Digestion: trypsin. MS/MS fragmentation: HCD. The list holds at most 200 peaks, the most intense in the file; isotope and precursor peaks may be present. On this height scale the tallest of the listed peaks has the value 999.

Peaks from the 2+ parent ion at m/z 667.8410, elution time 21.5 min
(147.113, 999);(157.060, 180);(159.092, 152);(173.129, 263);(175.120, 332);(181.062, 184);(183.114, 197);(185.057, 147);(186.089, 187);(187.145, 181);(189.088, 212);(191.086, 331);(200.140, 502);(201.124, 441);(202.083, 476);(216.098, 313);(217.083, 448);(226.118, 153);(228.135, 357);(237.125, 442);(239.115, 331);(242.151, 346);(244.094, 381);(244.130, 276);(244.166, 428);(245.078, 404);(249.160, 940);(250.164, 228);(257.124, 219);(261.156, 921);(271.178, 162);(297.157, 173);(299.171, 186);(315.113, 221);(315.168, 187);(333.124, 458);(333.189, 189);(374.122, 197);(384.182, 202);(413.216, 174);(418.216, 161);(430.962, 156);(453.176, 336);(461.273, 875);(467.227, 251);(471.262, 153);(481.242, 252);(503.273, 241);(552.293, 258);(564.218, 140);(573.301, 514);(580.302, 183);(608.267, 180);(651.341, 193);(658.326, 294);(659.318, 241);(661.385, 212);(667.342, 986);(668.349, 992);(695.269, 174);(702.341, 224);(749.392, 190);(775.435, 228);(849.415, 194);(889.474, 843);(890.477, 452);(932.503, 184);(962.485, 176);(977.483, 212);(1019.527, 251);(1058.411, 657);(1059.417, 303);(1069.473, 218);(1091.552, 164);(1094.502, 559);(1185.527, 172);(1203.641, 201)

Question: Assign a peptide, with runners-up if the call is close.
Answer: MSNLNNTVSINK
Match confidence: very high

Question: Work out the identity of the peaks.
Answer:
  147.113 y1
  261.156 y2
  461.273 y4
  661.385 y6
  775.435 y7
  889.474 y8
  1203.641 y11
  333.124 b3
  244.130 y2-NH3
  315.113 b3-H2O
  191.086 a2
  297.157 int SNL-H2O
  315.168 int SNL
  890.477 y8 13C

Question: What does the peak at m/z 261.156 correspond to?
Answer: m/z 261.156 is identified as y2, representing the last 2 residues (NK), charge 1+.

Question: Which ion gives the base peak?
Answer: The peak at m/z 147.113 is assigned to y1, which represents the last residue (K), charge 1+.